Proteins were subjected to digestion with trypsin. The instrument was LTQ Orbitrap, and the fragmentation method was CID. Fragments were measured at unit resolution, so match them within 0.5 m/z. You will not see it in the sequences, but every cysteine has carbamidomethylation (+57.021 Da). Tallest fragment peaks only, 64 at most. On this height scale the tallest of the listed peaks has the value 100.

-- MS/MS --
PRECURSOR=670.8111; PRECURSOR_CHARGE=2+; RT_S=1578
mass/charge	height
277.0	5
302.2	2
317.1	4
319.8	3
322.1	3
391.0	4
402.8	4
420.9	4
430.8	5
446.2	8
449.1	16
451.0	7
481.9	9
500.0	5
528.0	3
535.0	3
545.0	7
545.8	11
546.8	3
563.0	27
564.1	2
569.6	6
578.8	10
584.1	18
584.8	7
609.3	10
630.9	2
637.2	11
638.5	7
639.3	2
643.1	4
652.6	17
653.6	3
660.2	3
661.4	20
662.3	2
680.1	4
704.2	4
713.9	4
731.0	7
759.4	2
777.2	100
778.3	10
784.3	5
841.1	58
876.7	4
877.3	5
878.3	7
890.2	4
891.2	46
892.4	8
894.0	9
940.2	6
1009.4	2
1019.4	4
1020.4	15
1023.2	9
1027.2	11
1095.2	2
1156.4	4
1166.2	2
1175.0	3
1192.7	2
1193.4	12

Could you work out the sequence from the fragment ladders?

Neutral precursor mass: 1339.608 Da, from m/z 670.8111 at charge 2+.

Take water plus a proton (19.018) as the start and read the y series from the C-terminus:
y2 322.1: +303.1 = possibly F + R, or M(+15.99) + R (order not shown)
y3 451.0: +128.9 = E
y4 637.2: +186.2 = W
y5 784.3: +147.1 = maybe F, or M(+15.99)
y6 841.1: +56.8 = G
y7 940.2: +99.1 = V
y8 1027.2: +87.0 = S
y9 1156.4: +129.2 = E
Subtracting the last y ion from MH+: 184.2 = possibly A + L/I, or P + S (order not shown)

b ions read from the N-terminal end; the starting point is a proton (1.007):
b 500.0: +499.0 = a gap, not read here
b 704.2: +204.2 = possibly F + G, or G + M(+15.99) (order not shown)
b 890.2: +186.0 = W
b 1019.4: +129.2 = E
b 1166.2: +146.8 = maybe F, or M(+15.99)
Subtracting water and the last b ion from MH+: 156.4 = R

Together the steps give <184.2>ESVG<147.1>WE<146.8>R, with each open stretch written as its mass.

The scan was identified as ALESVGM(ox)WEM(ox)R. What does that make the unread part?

184.2: AL, 184.121 by calculation
147.1: M(ox), 147.035 by calculation
146.8: M(ox), 147.035 by calculation
The peptide's calculated mass is 1339.590 Da.

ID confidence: fairly confident, 90%
Alternatives: GDFENPAYEGLK at M+1, doubtful, 5%
Assigned peaks under the best match: y2 at 322.1 | y3 at 451.0 | b5 at 500.0 | y9^2 at 578.8 | y4 at 637.2 | parent-18^2 at 661.4 | b7 at 704.2 | y5 at 784.3 | y6 at 841.1 | b8 at 890.2 | y7 at 940.2 | y8-18 at 1009.4 | b9 at 1019.4 | y8 at 1027.2 | y9 at 1156.4 | b10 at 1166.2